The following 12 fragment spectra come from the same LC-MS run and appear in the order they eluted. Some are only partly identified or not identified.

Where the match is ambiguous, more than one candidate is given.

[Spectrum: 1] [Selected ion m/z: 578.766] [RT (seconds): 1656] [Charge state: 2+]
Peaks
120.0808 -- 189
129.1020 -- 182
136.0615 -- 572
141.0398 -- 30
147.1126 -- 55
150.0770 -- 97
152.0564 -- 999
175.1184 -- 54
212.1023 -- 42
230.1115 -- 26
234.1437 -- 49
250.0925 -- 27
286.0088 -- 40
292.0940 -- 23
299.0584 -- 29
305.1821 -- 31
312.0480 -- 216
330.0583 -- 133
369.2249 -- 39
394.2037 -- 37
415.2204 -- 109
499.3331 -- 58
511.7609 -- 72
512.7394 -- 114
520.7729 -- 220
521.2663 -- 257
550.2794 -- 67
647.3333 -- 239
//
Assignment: QTIS(ph)PGSTASK, 0.99
Calculated mass: 1155.5173 Da
Bonds covered: 6 of 10
From protein: Neuron navigator 3 (NAV3, Q8IVL0)
Fragment matches: {"129.1020": "y1-H2O", "147.1126": "y1", "212.1023": "b2-H2O", "230.1115": "b2", "234.1437": "y2", "305.1821": "y3", "415.2204": "y9-H3PO4++", "550.2794": "y6", "647.3333": "y7"}

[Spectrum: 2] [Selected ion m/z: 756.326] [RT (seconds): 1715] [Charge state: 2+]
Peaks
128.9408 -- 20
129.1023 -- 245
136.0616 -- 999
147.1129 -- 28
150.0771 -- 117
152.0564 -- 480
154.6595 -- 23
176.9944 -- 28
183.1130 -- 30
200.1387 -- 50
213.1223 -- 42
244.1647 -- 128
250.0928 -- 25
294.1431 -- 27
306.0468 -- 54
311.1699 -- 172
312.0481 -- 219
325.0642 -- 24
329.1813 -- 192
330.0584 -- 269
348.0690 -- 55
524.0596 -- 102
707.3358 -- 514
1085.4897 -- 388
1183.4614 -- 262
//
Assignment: KAEPSEVDMNS(ph)PK, 0.60; alternatively KAEPS(ph)EVDMNSPK, 0.30
Positional isomers that this scan does not fully resolve.
From protein: Nucleolar RNA helicase 2 (DDX21, Q9NR30)
Fragment matches (top candidate): {"129.1023": "y1-H2O", "147.1129": "y1", "183.1130": "b2-NH3", "200.1387": "b2", "244.1647": "y2", "311.1699": "b3-H2O", "329.1813": "b3", "707.3358": "parent-H3PO4++", "1085.4897": "y10-H3PO4", "1183.4614": "y10"}

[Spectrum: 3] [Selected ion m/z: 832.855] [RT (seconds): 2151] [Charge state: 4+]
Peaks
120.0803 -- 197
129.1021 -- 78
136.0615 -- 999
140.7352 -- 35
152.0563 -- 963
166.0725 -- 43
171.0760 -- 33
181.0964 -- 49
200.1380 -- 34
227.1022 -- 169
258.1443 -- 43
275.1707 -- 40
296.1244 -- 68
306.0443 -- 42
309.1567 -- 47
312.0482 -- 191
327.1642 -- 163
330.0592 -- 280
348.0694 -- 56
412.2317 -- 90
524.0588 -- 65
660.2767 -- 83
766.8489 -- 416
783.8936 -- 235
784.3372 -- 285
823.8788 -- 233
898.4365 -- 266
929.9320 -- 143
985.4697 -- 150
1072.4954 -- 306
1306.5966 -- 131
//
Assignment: TNSDSALHQSTM(ox)T(ph)PTQPESFSSGSQDVHQK, 0.25; alternatively TNS(ph)DSALHQSTM(ox)TPTQPESFSSGSQDVHQK, 0.15; alternatively TNSDSALHQS(ph)TM(ox)TPTQPESFSSGSQDVHQK, 0.15; alternatively TNSDS(ph)ALHQSTM(ox)TPTQPESFSSGSQDVHQK, 0.15
Positional isomers that this scan does not fully resolve.
Fragment matches (top candidate): {"120.0803": "immonium F", "129.1021": "y1-H2O", "258.1443": "y2-NH3", "275.1707": "y2", "309.1567": "int. PTQ-H2O", "327.1642": "int. PTQ", "412.2317": "y3", "766.8489": "y14++", "898.4365": "y8", "929.9320": "y17++", "985.4697": "y9", "1072.4954": "y10", "1306.5966": "y12"}

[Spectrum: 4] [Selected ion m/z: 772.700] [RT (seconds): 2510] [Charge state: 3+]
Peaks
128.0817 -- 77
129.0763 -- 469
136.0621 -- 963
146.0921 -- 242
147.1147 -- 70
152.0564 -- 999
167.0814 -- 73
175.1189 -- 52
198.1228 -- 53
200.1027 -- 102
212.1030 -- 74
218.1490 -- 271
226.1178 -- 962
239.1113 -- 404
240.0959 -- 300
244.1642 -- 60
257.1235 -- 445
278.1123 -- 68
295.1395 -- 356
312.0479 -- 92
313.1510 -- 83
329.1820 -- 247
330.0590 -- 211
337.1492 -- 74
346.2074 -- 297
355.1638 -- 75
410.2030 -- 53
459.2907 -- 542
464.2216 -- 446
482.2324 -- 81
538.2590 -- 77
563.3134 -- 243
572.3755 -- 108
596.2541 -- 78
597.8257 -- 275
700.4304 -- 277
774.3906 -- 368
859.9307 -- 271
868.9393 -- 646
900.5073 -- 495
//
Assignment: QQPQPSQTES(ph)PQEAQIIQAK, 0.95
Calculated mass: 2315.0795 Da
Bonds covered: 10 of 19
From protein: G1/S-specific cyclin-E2 (CCNE2, O96020)
Fragment matches: {"147.1147": "y1", "198.1228": "int. QP-CO", "200.1027": "int. AQ", "218.1490": "y2", "226.1178": "int. QP", "239.1113": "b2-H2O", "240.0959": "b2-NH3", "257.1235": "b2", "295.1395": "int. QPS-H2O", "313.1510": "int. QPS", "329.1820": "y3-NH3", "337.1492": "b3-NH3", "346.2074": "y3", "410.2030": "int. PQPS", "459.2907": "y4", "464.2216": "b4-H2O", "482.2324": "b4", "538.2590": "int. PQPSQ", "563.3134": "y10++", "572.3755": "y5", "597.8257": "y11-H3PO4++", "700.4304": "y6", "868.9393": "y16-H3PO4++", "900.5073": "y8"}

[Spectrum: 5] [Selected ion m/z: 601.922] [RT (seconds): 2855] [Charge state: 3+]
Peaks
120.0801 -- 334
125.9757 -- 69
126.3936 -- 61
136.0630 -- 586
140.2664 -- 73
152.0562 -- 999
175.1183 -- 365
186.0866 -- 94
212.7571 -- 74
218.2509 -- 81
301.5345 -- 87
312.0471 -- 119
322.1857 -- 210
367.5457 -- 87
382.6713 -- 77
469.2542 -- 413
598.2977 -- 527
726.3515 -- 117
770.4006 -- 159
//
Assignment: ANMHIS(ph)ESQQEFFR, 0.50; alternatively ANMHISES(ph)QQEFFR, 0.40
Positional isomers that this scan does not fully resolve.
From protein: Uncharacterized protein C1orf21 (C1orf21, Q9H246)
Fragment matches (top candidate): {"120.0801": "immonium F", "175.1183": "y1", "186.0866": "b2", "322.1857": "y2", "469.2542": "y3", "598.2977": "y4", "726.3515": "y5"}

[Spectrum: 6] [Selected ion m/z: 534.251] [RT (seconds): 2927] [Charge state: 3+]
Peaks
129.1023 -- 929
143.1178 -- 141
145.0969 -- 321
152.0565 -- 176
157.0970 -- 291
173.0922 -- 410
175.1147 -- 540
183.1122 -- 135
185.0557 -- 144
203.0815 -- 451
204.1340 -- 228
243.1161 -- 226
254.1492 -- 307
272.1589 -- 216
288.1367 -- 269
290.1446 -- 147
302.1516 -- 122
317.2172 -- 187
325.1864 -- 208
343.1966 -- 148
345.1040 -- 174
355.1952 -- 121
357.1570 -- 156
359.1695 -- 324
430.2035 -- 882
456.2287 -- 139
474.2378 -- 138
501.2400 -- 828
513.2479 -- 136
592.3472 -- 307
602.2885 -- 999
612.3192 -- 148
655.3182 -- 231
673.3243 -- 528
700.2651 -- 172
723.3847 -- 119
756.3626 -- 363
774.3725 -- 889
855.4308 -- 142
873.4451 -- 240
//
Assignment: GVMAVTAVTATAAS(ph)DR, 0.99
Calculated mass: 1599.7328 Da
Bonds covered: 5 of 15
From protein: Hepatoma-derived growth factor-related protein 2 (HDGFL2, Q7Z4V5)
Fragment matches: {"129.1023": "a2", "145.0969": "int. TA-CO", "157.0970": "b2", "173.0922": "int. TA", "254.1492": "int. AVT-H2O", "272.1589": "int. AVT", "288.1367": "b3", "290.1446": "y2", "302.1516": "int. VMA", "343.1966": "int. AVTA", "359.1695": "b4", "430.2035": "y4-H3PO4", "501.2400": "y5-H3PO4", "602.2885": "y6-H3PO4", "612.3192": "b7-H2O", "673.3243": "y7-H3PO4", "700.2651": "y6", "774.3725": "y8-H3PO4", "873.4451": "y9-H3PO4"}

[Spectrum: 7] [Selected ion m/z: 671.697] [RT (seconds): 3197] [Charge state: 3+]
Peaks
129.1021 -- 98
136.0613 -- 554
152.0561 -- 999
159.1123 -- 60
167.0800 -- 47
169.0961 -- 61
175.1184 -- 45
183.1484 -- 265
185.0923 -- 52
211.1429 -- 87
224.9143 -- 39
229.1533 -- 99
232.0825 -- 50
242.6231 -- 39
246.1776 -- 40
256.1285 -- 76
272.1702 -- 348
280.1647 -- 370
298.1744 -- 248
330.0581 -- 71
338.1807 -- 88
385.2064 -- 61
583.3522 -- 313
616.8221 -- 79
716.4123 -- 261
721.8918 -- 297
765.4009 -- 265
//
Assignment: VSSPLSPLSPGIKS(ph)PTIPR, 0.65; alternatively VSSPLSPLS(ph)PGIKSPTIPR, 0.25
Positional isomers that this scan does not fully resolve.
From protein: CTTNBP2 N-terminal-like protein (CTTNBP2NL, Q9P2B4)
Fragment matches (top candidate): {"159.1123": "a2", "169.0961": "b2-H2O", "175.1184": "y1", "256.1285": "b3-H2O", "272.1702": "y2", "280.1647": "int. SPL-H2O", "298.1744": "int. SPL", "385.2064": "int. SSPL", "583.3522": "y5", "616.8221": "y11++", "716.4123": "y14-H3PO4++", "721.8918": "y13++", "765.4009": "y14++"}

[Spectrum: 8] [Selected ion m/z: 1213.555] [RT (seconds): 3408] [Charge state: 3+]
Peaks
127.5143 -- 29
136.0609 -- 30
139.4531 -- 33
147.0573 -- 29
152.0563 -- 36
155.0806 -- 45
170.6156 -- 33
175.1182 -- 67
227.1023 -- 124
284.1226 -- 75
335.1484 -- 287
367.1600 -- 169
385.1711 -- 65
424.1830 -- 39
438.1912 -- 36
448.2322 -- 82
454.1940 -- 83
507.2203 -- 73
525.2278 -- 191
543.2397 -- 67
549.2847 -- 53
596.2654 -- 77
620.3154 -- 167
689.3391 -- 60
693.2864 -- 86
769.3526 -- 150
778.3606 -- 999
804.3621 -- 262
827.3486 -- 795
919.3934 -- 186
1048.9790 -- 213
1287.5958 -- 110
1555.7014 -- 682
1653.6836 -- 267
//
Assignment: LASPSGSTSSGLEVVAPEGTSAPGGGPGTLDDS(ph)ATIC(cam)R, 0.90
Calculated mass: 3637.6455 Da
Bonds covered: 7 of 37
From protein: Transcription intermediary factor 1-beta (TRIM28, Q13263)
Fragment matches: {"155.0806": "int. PG", "175.1182": "y1", "227.1023": "int. PE", "284.1226": "int. PEG", "335.1484": "y2", "385.1711": "int. PEGT", "448.2322": "y3", "543.2397": "int. PEGTSA", "549.2847": "y4", "620.3154": "y5", "689.3391": "y6-H3PO4", "693.2864": "y12++", "778.3606": "y16-H3PO4++", "804.3621": "y7-H3PO4", "827.3486": "y16++", "919.3934": "y8-H3PO4", "1287.5958": "y12-H3PO4", "1555.7014": "y16-H3PO4", "1653.6836": "y16"}

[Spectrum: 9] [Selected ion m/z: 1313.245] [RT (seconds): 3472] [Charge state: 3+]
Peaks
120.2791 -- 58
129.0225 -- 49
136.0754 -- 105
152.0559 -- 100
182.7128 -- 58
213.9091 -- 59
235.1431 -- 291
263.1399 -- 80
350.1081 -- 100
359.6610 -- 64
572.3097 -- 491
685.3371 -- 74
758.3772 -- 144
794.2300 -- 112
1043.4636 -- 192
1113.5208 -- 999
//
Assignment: YVQPPEM(ox)IGPMRPEQFSDEVEPAT(ph)PEEGEPATQR, 0.35; alternatively YVQPPEM(ox)IGPMRPEQFS(ph)DEVEPATPEEGEPATQR, 0.10; alternatively YVQPPEMIGPM(ox)RPEQFS(ph)DEVEPATPEEGEPATQR, 0.10
Positional isomers that this scan does not fully resolve.
Fragment matches (top candidate): {"136.0754": "immonium Y", "235.1431": "a2", "263.1399": "b2", "350.1081": "int. PAT(ph)", "572.3097": "y5", "758.3772": "y7", "1113.5208": "y10"}

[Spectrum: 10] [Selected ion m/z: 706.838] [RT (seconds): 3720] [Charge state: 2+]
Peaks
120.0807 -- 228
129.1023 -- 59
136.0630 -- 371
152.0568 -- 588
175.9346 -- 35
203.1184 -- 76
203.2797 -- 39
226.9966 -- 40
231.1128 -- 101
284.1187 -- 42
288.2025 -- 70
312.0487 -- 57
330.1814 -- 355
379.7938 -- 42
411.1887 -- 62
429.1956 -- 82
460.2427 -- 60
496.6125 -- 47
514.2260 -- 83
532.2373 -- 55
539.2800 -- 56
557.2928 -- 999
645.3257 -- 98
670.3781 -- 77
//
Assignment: T(ph)FVSDLLPPTDK, 0.95
Calculated mass: 1411.6636 Da
Bonds covered: 3 of 11
From protein: HEAT repeat-containing protein 3 (HEATR3, Q7Z4Q2)
Fragment matches: {"120.0807": "immonium F", "129.1023": "y1-H2O", "231.1128": "b2-H3PO4", "330.1814": "b3-H3PO4", "411.1887": "int. PPTD", "460.2427": "y4", "532.2373": "b5-H3PO4", "539.2800": "y5-H2O", "557.2928": "y5", "645.3257": "b6-H3PO4", "670.3781": "y6"}

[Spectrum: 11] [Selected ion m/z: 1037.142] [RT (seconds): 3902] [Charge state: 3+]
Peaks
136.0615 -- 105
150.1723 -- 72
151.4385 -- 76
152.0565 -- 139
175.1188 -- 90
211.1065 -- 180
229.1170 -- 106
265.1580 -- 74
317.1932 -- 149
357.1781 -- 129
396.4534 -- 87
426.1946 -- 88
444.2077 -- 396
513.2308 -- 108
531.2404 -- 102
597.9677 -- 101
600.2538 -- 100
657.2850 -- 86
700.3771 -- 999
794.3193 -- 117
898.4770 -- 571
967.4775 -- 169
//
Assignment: (ac)-SVQSSSGSLEGPPSWSQLSTS(ph)PTPGSAAAAR, 0.45; alternatively (ac)-SVQSSSGSLEGPPSWSQLS(ph)TSPTPGSAAAAR, 0.20; alternatively (ac)-SVQSSSGSLEGPPSWSQLST(ph)SPTPGSAAAAR, 0.05
Positional isomers that this scan does not fully resolve.
Fragment matches (top candidate): {"175.1188": "y1", "211.1065": "b2-H2O", "229.1170": "b2", "317.1932": "y3", "357.1781": "b3", "426.1946": "b4-H2O", "444.2077": "b4", "513.2308": "b5-H2O", "531.2404": "b5", "600.2538": "b6-H2O", "657.2850": "b7-H2O", "700.3771": "y8", "898.4770": "y10", "967.4775": "y11-H3PO4"}

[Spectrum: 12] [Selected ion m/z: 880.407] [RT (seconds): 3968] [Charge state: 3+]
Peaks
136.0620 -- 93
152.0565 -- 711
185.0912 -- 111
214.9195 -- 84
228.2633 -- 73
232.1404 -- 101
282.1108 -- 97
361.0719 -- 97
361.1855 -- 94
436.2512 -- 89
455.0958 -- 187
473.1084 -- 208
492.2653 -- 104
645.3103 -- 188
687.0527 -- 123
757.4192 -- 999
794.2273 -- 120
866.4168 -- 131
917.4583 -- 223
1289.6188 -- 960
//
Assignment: DPSMS(ph)PLGVATLTPSSTC(cam)PSLVEGR, 0.65; alternatively DPS(ph)MSPLGVATLTPSSTC(cam)PSLVEGR, 0.15
Positional isomers that this scan does not fully resolve.
From protein: Kinesin-like protein KIF1A (KIF1A, Q12756)
Fragment matches (top candidate): {"185.0912": "a2", "232.1404": "y2", "282.1108": "b3-H2O", "361.1855": "y3", "645.3103": "y12++", "757.4192": "y7", "866.4168": "b9-H3PO4", "917.4583": "y8", "1289.6188": "y12"}

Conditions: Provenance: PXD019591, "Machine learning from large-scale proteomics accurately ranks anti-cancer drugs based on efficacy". The specimen is from Homo sapiens. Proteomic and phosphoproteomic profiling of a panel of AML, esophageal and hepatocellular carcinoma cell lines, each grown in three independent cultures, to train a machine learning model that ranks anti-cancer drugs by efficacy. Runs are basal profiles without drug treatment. Experimental condition: material: cancer cell line. Digestion enzyme: trypsin. Tandem mass spectra were obtained on Q Exactive Plus.